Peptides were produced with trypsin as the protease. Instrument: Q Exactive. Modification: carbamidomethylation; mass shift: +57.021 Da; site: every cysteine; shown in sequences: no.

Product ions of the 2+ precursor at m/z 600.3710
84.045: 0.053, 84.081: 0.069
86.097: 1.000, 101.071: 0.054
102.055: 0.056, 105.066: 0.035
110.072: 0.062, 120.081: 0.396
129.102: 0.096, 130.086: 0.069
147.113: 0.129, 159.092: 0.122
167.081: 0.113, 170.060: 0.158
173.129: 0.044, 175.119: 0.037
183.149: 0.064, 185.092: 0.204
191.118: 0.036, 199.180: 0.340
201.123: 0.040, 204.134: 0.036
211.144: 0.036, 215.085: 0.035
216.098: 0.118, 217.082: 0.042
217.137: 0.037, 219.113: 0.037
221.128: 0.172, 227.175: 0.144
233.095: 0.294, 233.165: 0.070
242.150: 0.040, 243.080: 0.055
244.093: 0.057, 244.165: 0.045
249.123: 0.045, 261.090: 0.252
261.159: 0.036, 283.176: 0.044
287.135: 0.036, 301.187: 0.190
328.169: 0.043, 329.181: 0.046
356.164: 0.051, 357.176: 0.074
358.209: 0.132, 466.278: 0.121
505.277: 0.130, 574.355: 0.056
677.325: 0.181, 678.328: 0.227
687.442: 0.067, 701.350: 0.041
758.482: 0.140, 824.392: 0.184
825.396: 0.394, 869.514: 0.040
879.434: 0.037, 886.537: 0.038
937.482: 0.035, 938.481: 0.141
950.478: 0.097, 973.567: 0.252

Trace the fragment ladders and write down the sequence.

Precursor at m/z 600.3710 and 2+, hence neutral mass 1198.727 Da.

The y ladder begins at 19.018 (water plus a proton) and is read from the C-terminus:
y1 147.113: +128.095 = K
y 574.355: +427.242 = a stretch that the mass alone does not identify
y 687.442: +113.087 = L/I
y 758.482: +71.040 = A
y 886.537: +128.055 = Q
y 973.567: +87.030 = S
End of the y ladder to MH+: 226.17 = a gap consistent with L/I + L/I

Together the steps give <226.17>SQAL<427.242>K, with each open stretch written as its mass. L is written for L/I.

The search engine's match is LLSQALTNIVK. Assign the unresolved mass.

LL weighs 226.168, for the gap of 226.17.
TNIV weighs 427.243, for the gap of 427.242.
Total: 1198.729 Da calculated, 1198.727 Da from the precursor.

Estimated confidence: almost certain
Interpreted peaks: 86.097 = imm. L/I, 199.180 = a2, 973.567 = y9, 227.175 = b2, 758.482 = y7, 147.113 = y1, 129.102 = y1-18, 84.081 = imm. K-17, 130.086 = y1-17, 687.442 = y6, 574.355 = y5, 101.071 = imm. Q, 84.045 = imm. Q-17, 329.181 = internal LSQ, 869.514 = y8-17, 886.537 = y8, 287.135 = internal SQA